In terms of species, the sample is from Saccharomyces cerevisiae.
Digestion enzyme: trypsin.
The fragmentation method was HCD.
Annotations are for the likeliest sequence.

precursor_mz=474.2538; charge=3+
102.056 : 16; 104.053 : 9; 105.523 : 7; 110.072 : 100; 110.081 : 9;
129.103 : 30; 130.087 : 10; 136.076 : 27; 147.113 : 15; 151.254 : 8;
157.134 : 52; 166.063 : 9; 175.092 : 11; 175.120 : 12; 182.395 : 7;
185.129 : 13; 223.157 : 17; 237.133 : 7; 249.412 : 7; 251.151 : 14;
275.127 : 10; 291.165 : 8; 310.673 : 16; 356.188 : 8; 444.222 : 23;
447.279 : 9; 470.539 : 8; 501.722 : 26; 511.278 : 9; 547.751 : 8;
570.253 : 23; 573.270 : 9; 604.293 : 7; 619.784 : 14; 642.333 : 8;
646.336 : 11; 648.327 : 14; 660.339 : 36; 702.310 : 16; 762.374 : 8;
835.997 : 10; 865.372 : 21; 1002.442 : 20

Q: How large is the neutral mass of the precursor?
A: 1419.740 Da. Working: subtract the proton mass 1.00728 from the m/z, then multiply by 3.

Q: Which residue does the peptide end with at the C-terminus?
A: The residue is lysine (K).

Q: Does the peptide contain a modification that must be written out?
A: Yes. What should be reported: oxidation on M4.

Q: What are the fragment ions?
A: 104.053 is imm(M), 110.072 is imm(H), 129.103 is y1-H2O, 130.087 is y1-NH3, 147.113 is y1, 223.157 is a2, 251.151 is b2, 291.165 is y3, 511.278 is b4, 642.333 is y12 2+, 648.327 is b5, 660.339 is y7

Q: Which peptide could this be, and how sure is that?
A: HIIM(ox)HIGPTNSGK
Certainty: 0.99

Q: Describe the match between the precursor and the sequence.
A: The theoretical m/z is 474.2504, which gives an error of +7.2 ppm.

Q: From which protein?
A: ATP-dependent RNA helicase SUV3, mitochondrial (SUV3, P32580), residues 233 to 245.

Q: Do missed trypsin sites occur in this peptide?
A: Zero.

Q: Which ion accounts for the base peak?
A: The ion observed at m/z 110.072 is imm(H). It represents the immonium ion of histidine.